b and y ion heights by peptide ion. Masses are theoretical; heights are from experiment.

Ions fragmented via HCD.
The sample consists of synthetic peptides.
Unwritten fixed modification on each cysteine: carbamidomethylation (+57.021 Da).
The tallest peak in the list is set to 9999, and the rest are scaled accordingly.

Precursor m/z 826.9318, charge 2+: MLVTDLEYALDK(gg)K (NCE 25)
147.113 (rel. int. 800) y1;
245.132 (rel. int. 8398) b2;
344.200 (rel. int. 3300) b3;
389.251 (rel. int. 3401) y2;
445.248 (rel. int. 1300) b4;
504.278 (rel. int. 2600) y3;
560.275 (rel. int. 2199) b5;
604.812 (rel. int. 400) y9^2+;
617.362 (rel. int. 2600) y4;
655.335 (rel. int. 2099) y10^2+;
673.359 (rel. int. 1300) b6;
688.399 (rel. int. 3701) y5;
704.870 (rel. int. 5400) y11^2+;
761.412 (rel. int. 1200) y12^2+;
802.401 (rel. int. 1700) b7;
851.462 (rel. int. 6298) y6;
965.465 (rel. int. 1400) b8;
980.505 (rel. int. 5898) y7;
1036.502 (rel. int. 1600) b9;
1093.589 (rel. int. 3401) y8;
1149.586 (rel. int. 600) b10;
1208.616 (rel. int. 4799) y9;
1264.613 (rel. int. 700) b11;
1309.663 (rel. int. 9999) y10;
1408.732 (rel. int. 3798) y11;
1506.751 (rel. int. 400) b12

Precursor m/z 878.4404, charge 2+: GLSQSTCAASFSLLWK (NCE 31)
147.113 (rel. int. 3000) y1;
171.113 (rel. int. 5497) b2;
258.145 (rel. int. 2500) b3;
333.192 (rel. int. 9999) y2;
446.276 (rel. int. 4799) y3;
473.235 (rel. int. 900) b5;
559.360 (rel. int. 2300) y4;
646.392 (rel. int. 4399) y5;
793.461 (rel. int. 3501) y6;
805.351 (rel. int. 300) b8;
880.493 (rel. int. 8197) y7;
951.530 (rel. int. 8398) y8;
1022.567 (rel. int. 7402) y9;
1182.598 (rel. int. 8500) y10;
1283.645 (rel. int. 6899) y11;
1370.677 (rel. int. 8100) y12;
1585.768 (rel. int. 300) y14

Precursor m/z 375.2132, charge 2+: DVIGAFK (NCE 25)
147.113 (rel. int. 700) y1;
215.103 (rel. int. 2700) b2;
268.166 (rel. int. 500) y5^2+;
294.181 (rel. int. 1400) y2;
328.187 (rel. int. 100) b3;
365.218 (rel. int. 600) y3;
422.240 (rel. int. 4799) y4;
535.324 (rel. int. 9999) y5;
634.392 (rel. int. 300) y6

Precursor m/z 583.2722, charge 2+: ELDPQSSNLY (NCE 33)
182.081 (rel. int. 9999) y1;
243.134 (rel. int. 500) b2;
295.165 (rel. int. 1600) y2;
358.161 (rel. int. 500) b3;
583.272 (rel. int. 1999) y5;
670.304 (rel. int. 1100) b6;
757.336 (rel. int. 1200) b7;
808.384 (rel. int. 1100) y7;
871.379 (rel. int. 1300) b8;
984.463 (rel. int. 1100) b9

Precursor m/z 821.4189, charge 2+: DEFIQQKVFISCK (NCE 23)
392.145 (rel. int. 9999) b3;
394.175 (rel. int. 9999) y3;
699.384 (rel. int. 9999) y11^2+;
763.905 (rel. int. 5000) y12^2+

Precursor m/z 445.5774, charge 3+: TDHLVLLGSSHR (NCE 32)
156.593 (rel. int. 300) y2^2+;
175.119 (rel. int. 1700) y1;
200.109 (rel. int. 400) y3^2+;
217.082 (rel. int. 200) b2;
243.625 (rel. int. 600) y4^2+;
272.135 (rel. int. 900) y5^2+;
283.650 (rel. int. 100) b5^2+;
312.178 (rel. int. 800) y2;
328.677 (rel. int. 400) y6^2+;
354.141 (rel. int. 2500) b3;
399.210 (rel. int. 1500) y3;
467.225 (rel. int. 3200) b4;
486.242 (rel. int. 1899) y4;
543.263 (rel. int. 9999) y5;
566.293 (rel. int. 4799) b5;
656.347 (rel. int. 2400) y6;
679.377 (rel. int. 2300) b6;
769.432 (rel. int. 500) y7;
868.500 (rel. int. 200) y8

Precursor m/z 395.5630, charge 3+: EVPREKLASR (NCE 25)
175.119 (rel. int. 200) y1;
223.640 (rel. int. 200) y4^2+;
229.118 (rel. int. 400) b2;
262.151 (rel. int. 200) y2;
333.188 (rel. int. 1200) y3;
430.259 (rel. int. 200) y7^2+;
446.272 (rel. int. 900) y4;
478.785 (rel. int. 9999) y8^2+;
528.320 (rel. int. 200) y9^2+;
739.410 (rel. int. 100) b6

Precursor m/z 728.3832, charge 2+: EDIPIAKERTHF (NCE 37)
245.077 (rel. int. 7001) b2;
303.145 (rel. int. 800) y2;
358.161 (rel. int. 500) b3;
404.193 (rel. int. 400) y3;
409.219 (rel. int. 400) y6^2+;
444.738 (rel. int. 1600) y7^2+;
455.214 (rel. int. 500) b4;
501.280 (rel. int. 900) y8^2+;
549.806 (rel. int. 6098) y9^2+;
560.294 (rel. int. 1200) y4;
606.348 (rel. int. 400) y10^2+;
689.337 (rel. int. 1600) y5;
817.432 (rel. int. 3100) y6;
888.469 (rel. int. 9999) y7;
1001.553 (rel. int. 3501) y8;
1098.605 (rel. int. 9599) y9